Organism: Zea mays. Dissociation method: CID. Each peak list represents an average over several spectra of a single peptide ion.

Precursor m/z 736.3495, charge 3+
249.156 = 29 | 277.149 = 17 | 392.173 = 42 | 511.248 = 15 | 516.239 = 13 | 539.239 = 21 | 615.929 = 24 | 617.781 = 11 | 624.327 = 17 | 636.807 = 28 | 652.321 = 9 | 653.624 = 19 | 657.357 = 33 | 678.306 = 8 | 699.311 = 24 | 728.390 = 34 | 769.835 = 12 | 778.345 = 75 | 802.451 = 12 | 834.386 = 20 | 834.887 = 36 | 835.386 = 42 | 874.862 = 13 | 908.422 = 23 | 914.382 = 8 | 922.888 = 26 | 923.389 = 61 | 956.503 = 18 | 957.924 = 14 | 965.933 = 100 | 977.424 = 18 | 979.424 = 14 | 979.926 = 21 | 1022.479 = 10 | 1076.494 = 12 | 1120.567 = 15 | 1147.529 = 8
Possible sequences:
#1 YIDFLSAYSAVNQGHC(+57.02)HPK [0.99]
Formula: C99H143N27O29S; Monoisotopic mass: 2206.0266 Da; Stretches of unproven order: S6-A7, N12-G14, H15-K19
Matched peaks: 249.16 a(2), 277.15 b(2), 392.17 b(3), 511.25 a(4), 539.24 b(4), 617.78 y(11)^2, 624.33 a(5), 652.32 b(5), 678.31 y(5), 699.31 y(12)^2, 769.84 y(14)-17^2, 778.35 y(14)^2, 834.89 y(15)^2, 835.39 y(15)^2+i, 908.42 y(16)^2, 965.93 y(17)^2, 977.42 y(8), 1022.48 y(18)^2, 1076.49 y(9), 1147.53 y(10)